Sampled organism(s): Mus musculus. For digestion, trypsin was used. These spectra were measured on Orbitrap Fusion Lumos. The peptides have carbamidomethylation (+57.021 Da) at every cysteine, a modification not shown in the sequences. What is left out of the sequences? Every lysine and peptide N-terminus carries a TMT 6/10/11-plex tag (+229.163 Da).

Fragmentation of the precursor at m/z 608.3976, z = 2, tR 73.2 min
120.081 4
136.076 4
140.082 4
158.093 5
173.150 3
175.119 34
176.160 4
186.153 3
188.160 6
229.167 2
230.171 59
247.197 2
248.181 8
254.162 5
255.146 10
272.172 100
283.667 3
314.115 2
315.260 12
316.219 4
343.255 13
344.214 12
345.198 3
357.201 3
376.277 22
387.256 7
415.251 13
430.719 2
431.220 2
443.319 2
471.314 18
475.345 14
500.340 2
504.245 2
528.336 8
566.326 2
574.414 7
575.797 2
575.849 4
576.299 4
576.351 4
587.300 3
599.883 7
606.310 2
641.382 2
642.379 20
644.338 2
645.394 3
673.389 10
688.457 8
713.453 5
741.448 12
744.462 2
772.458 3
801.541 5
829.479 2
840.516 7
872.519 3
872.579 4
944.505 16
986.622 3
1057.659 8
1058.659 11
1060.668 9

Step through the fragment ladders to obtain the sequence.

Neutral precursor mass: 1214.781 Da, from m/z 608.3976 at charge 2+.

Beginning at water plus a proton (19.018), read the y ions from the C-terminus:
y1 376.277: +357.259 = K(+229.16)
y2 475.345: +99.068 = V
y3 574.414: +99.069 = V
y4 688.457: +114.043 = N
y5 801.541: +113.084 = L/I
y6 872.579: +71.038 = A
From the last y ion to the whole peptide (MH+): 343.21 = N with the terminal +229.16

Starting from a proton (1.007), the b series reads from the N-terminus:
b1 344.214: +343.207 = N with the terminal +229.16
b2 415.251: +71.037 = A
b3 528.336: +113.085 = L/I
b4 642.379: +114.043 = N
b5 741.448: +99.069 = V
b6 840.516: +99.068 = V
From the last b ion to the whole peptide (MH+ - H2O): 357.26 = K(+229.16)

Record: peptide NALNVVK, matched; mass 1214.775 Da, calculated. The masses do not tell L from I, so that choice is not read from the ladders.

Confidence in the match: near certain
Annotation: cleaved tag at 230.171 | a1 at 316.219 | b1 at 344.214 | y1 at 376.277 | a2 at 387.256 | b2 at 415.251 | y2 at 475.345 | a3 at 500.340 | b3 at 528.336 | y3 at 574.414 | p-NH3++ at 599.883 | b4 at 642.379 | y4 at 688.457 | a5 at 713.453 | b5 at 741.448 | y5 at 801.541 | b6 at 840.516 | y6 at 872.579